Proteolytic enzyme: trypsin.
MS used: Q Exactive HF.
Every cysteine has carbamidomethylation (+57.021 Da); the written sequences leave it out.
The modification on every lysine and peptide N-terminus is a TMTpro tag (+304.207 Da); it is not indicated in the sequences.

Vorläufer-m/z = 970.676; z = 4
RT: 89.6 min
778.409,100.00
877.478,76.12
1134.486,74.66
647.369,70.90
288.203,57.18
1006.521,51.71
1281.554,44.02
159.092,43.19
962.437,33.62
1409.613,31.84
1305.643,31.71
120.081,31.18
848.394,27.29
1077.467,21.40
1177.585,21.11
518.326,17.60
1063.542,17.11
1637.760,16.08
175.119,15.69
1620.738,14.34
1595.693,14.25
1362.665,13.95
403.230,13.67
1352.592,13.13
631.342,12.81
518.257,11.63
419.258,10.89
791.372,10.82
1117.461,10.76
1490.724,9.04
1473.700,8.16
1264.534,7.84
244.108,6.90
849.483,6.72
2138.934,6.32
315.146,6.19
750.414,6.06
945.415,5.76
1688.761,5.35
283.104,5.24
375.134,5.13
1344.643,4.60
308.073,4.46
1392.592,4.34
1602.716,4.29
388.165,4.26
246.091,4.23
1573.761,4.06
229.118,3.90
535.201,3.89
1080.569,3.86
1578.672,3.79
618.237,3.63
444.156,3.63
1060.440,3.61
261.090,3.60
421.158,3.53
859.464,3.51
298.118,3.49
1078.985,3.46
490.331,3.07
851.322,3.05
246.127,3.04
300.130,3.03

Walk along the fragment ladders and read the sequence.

The precursor at m/z 970.676 with charge 4+ has a neutral mass of 3878.675 Da.

In the y series, reading runs from the C-terminus and begins at water plus a proton (19.018):
y1 175.119: +156.101 = R
y2 288.203: +113.084 = L/I
y3 403.230: +115.027 = D
y4 518.257: +115.027 = D
y5 631.342: +113.085 = L/I
y6 791.372: +160.030 = C(+57.02)
y7 848.394: +57.022 = G
y8 962.437: +114.043 = N
y9 1077.467: +115.030 = D
y10 1134.486: +57.019 = G
y11 1281.554: +147.068 = F
y12 1352.592: +71.038 = A
y13 1409.613: +57.021 = G
y14 1595.693: +186.080 = W
MH+ - last y ion: 2283.99 = an unread stretch

The b ions, taken from the N-terminus, build up from a proton (1.007):
b1 419.258: +418.251 = N with the terminal +304.21
b2 518.326: +99.068 = V
b3 647.369: +129.043 = E
b4 778.409: +131.040 = M
b5 877.478: +99.069 = V
b6 1006.521: +129.043 = E
b7 1063.542: +57.021 = G
b8 1177.585: +114.043 = N
b9 1305.643: +128.058 = Q
b10 1362.665: +57.022 = G
b11 1490.724: +128.059 = Q
b12 1637.760: +147.036 = M(+15.99)

From b 1637.760, y 1595.693 and the neutral mass: 647.24 = an unread stretch

Reading, N- to C-terminus: NVEMVEGNQGQM(ox){647.24}WGAFGDNGCLDDLR (unresolved stretches are given as masses). L is written for L/I.

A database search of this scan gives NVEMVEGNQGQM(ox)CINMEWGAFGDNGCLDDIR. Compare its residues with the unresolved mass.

C(cam)INME weighs 647.241, for the gap of 647.24.
Calculated mass 3878.675 Da; observed 3878.675 Da.

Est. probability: 85%
Other contenders: NVEMVEGNQGQMCINM(ox)EWGAFGDNGCLDDIR [10%]
Peak labels, taking the likeliest candidate:
| m/z | ion |
|---|---|
| 175.119 | y1 |
| 288.203 | y2 |
| 403.230 | y3 |
| 518.257 | y4 |
| 631.342 | y5 |
| 791.372 | y6 |
| 848.394 | y7 |
| 962.437 | y8 |
| 1077.467 | y9 |
| 1134.486 | y10 |
| 1281.554 | y11 |
| 1352.592 | y12 |
| 1409.613 | y13 |
| 1595.693 | y14 |
| 419.258 | b1 |
| 518.326 | b2 |
| 647.369 | b3 |
| 778.409 | b4 |
| 877.478 | b5 |
| 1006.521 | b6 |
| 1063.542 | b7 |
| 1177.585 | b8 |
| 1305.643 | b9 |
| 1362.665 | b10 |
| 1490.724 | b11 |
| 1637.760 | b12 |
| 945.415 | y8-NH3 |
| 1060.440 | y9-NH3 |
| 1117.461 | y10-NH3 |
| 1264.534 | y11-NH3 |
| 1392.592 | y13-NH3 |
| 1578.672 | y14-NH3 |
| 859.464 | b5-H2O |
| 1344.643 | b10-H2O |
| 1473.700 | b11-NH3 |
| 1573.761 | b12-CH4SO |
| 1620.738 | b12-NH3 |
| 2138.934 | b16-NH3 |
| 490.331 | a2 |
| 750.414 | a4 |
| 849.483 | a5 |
| 229.118 | int. VE |
| 244.108 | int. WG |
| 246.091 | int. NM |
| 261.090 | int. EM |
| 300.130 | int. GNQ |
| 308.073 | int. M(ox)C |
| 315.146 | int. WGA |
| 375.134 | int. NME |
| 388.165 | int. CIN |
| 421.158 | int. M(ox)CI |
| 535.201 | int. M(ox)CIN |
| 120.081 | F immonium |
| 159.092 | W immonium |